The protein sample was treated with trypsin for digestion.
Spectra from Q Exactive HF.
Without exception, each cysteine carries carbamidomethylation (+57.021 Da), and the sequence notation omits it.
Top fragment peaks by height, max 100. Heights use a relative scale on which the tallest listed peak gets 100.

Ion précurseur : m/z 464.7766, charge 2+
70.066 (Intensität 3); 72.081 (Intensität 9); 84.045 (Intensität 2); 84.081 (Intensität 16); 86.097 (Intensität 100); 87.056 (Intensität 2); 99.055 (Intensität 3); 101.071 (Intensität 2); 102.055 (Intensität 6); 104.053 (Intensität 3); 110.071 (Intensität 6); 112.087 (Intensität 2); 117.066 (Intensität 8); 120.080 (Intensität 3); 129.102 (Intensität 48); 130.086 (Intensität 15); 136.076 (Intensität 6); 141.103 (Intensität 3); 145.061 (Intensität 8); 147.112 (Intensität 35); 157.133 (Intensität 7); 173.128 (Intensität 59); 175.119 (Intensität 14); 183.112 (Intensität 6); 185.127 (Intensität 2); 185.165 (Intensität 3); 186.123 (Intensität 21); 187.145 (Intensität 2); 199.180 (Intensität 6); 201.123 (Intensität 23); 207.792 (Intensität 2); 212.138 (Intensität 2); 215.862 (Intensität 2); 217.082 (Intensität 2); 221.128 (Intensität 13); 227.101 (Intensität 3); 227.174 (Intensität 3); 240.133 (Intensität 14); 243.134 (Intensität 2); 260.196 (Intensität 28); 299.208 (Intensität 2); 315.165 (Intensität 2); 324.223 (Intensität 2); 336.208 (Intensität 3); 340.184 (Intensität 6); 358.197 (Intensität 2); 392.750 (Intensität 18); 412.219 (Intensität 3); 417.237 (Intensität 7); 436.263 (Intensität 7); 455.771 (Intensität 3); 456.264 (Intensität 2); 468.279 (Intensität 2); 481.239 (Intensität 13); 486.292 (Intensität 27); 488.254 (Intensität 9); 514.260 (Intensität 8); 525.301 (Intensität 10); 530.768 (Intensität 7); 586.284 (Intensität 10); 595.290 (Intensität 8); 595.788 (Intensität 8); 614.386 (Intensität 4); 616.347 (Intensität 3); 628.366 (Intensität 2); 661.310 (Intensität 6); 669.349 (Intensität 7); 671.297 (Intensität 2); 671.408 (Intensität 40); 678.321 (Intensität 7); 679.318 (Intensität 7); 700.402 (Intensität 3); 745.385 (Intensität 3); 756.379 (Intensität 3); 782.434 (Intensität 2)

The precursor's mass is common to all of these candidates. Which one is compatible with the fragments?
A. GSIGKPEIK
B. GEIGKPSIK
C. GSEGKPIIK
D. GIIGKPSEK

Candidate A, GSIGKPEIK.

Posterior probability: 0.99
Ions assigned:
86.097  immonium L/I
173.128  internal SI-28
129.102  y1-18
671.408  y6
147.112  y1
260.196  y2
486.292  y4
201.123  internal SI
186.123  internal GK
392.750  y7^2
84.081  immonium K-17
130.086  y1-17
240.133  b3-18
145.061  b2
117.066  a2
669.349  b7
436.263  y8^2
183.112  internal SI-18
340.184  internal PEI
102.055  immonium E
614.386  y5
455.771  precursor-18^2
227.101  internal PE
412.219  internal GKPE
336.208  y6^2
70.066  immonium P
84.045  immonium E-18
782.434  b8
468.279  y4-18
315.165  b4
456.264  precursor-17^2
299.208  internal IGK
243.134  internal EI